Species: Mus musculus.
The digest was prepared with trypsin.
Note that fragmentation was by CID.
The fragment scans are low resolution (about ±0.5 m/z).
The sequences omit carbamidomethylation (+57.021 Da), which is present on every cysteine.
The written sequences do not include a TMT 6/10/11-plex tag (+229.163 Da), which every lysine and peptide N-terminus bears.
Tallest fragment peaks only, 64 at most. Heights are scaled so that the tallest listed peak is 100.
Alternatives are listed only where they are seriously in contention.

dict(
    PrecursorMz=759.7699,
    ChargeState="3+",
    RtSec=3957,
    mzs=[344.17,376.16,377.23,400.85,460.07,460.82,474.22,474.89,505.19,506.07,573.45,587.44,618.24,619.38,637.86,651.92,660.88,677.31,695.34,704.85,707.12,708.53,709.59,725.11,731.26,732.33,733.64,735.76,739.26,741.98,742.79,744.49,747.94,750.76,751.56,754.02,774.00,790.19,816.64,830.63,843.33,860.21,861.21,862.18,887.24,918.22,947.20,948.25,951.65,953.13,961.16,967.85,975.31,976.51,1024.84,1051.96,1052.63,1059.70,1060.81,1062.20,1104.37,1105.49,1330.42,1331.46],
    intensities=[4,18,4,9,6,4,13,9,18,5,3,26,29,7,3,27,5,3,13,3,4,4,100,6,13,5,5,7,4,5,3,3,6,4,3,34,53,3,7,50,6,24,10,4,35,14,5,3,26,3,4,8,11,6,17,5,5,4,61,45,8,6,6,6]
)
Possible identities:
* NVKFPEEDEILEK (confidence 0.99)
Calculated mass: 2276.2872 Da | Precursor mass error: +0.3 ppm | Bond coverage: 11 of 12 | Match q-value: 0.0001 | From protein: Eukaryotic translation initiation factor 2 subunit 2 (Eif2s2, Q99L45) | Taxon: Mus musculus | Measured neutral mass: 2276.288 Da | Residues whose order the peaks leave open: P5-E6
Identified fragments: b8++ = 709.59 | b9++ = 774.00 | b10++ = 830.63 | b11++ = 887.24 | y3 = 618.24 | b7++ = 651.92 | b12++ = 951.65 | b6++ = 587.44 | y5 = 860.21 | y2 = 505.19 | y1 = 376.16 | y11++ = 918.22 | b4++ = 474.22 | y4 = 731.26 | y6 = 975.31 | y5 isotope = 861.21 | b3++ = 400.85 | y12++ = 967.85 | y7 = 1104.37 | y3 isotope = 619.38 | y6 isotope = 976.51 | y7 isotope = 1105.49 | y5-NH3 = 843.33 | y9 = 1330.42 | y4 isotope = 732.33 | y2 isotope = 506.07 | y10++ = 739.26 | y1 isotope = 377.23